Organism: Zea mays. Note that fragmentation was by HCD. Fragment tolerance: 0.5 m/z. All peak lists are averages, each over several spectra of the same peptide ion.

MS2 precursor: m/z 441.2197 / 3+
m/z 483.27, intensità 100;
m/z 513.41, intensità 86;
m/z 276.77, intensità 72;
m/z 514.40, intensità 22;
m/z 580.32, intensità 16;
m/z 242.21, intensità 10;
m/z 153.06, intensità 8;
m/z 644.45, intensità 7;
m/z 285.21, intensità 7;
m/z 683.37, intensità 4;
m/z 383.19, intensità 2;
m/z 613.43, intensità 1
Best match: RQDT(ph)PMPIRK (90%)
Mods: phosphorylation on T4; Calculated mass: 1320.6374 Da; Intensity explained: 72%
What each peak is: y4 (513.41), y5 +M (644.45), b3-NH3 (383.19), b4-H3PO4 (483.27), b4-H3PO4^2+ (242.21), b5-H3PO4 (580.32), y4 isotope (514.40)